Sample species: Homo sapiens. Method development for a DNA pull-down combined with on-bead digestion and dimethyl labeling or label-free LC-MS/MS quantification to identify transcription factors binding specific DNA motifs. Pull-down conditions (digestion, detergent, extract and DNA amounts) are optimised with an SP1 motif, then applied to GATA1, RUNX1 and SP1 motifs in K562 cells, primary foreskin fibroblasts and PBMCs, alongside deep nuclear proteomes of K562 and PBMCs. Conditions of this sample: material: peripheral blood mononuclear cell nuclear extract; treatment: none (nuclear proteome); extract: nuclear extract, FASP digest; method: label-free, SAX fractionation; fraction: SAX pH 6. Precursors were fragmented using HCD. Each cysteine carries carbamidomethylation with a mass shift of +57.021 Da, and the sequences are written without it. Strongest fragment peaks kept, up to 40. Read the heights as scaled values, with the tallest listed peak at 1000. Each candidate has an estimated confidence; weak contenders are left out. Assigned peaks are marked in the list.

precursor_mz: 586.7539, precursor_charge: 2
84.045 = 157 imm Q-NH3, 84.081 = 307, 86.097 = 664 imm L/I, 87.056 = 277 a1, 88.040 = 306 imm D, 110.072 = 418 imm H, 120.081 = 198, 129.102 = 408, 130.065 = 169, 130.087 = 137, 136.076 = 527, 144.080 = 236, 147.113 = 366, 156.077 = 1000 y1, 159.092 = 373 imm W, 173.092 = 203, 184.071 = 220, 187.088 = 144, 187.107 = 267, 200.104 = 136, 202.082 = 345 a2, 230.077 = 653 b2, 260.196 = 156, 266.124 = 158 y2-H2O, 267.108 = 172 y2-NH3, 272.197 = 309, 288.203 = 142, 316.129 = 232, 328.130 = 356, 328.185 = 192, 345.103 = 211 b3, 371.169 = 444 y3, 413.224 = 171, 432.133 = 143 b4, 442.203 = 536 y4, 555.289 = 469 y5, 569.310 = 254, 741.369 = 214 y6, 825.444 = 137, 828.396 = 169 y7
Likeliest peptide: NDDSWLASQH (99%)
Cleavages seen: 7 of 9
Protein's organism: Homo sapiens
Neutral mass: 1171.493 Da
Order taken from the database: N1-D2, S8-Q9